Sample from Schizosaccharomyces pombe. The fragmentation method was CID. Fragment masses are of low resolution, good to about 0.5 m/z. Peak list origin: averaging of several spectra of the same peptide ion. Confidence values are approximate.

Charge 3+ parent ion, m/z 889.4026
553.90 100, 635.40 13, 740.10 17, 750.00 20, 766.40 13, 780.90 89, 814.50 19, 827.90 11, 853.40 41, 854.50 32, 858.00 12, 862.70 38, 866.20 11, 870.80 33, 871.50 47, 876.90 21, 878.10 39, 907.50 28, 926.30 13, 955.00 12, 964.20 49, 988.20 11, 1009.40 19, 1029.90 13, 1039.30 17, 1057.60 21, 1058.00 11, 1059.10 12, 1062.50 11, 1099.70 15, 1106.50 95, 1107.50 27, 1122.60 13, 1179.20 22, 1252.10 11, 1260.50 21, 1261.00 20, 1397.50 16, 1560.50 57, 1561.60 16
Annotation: 766.40 is y6; 853.40 is y7 +S; 1009.40 is y9 +GV; 1106.50 is y10 +P; 553.90 is y10(2+); 635.40 is y11(2+) +Y; 750.00 is y13(2+) +DN; 814.50 is y14(2+) +E; 870.80 is y15(2+) +L; 964.20 is y16(2+) +W; 1252.10 is y21(2+); 740.10 is b6; 926.30 is b7 +W; 1039.30 is b8 +L; 1397.50 is b11 +EDN; 1560.50 is b12 +Y; 780.90 is b12(2+); 858.00 is b14(2+) +PG; 907.50 is b15(2+) +V; 1058.00 is b18(2+) +SDV; 1122.60 is b19(2+) +E; 1179.20 is b20(2+) +I; 1260.50 is b21(2+) +Y; 955.00 is y16-18(2+); 1107.50 is y10+i; 1561.60 is b12+i
Rank 1: YDQFGEWLEDNYPGVSDVEIYK
Confidence in the match: 0.99
Competing matches: -
Modified residues: none | Theoretical neutral mass: 2665.1860 Da | Intensity explained: 72% | Protein: Probable eukaryotic translation initiation factor 5 (tif5, Q09689) | Organism: Schizosaccharomyces pombe | Order not fixed by the main ion series: D2-E6, D10-N11, D17-V18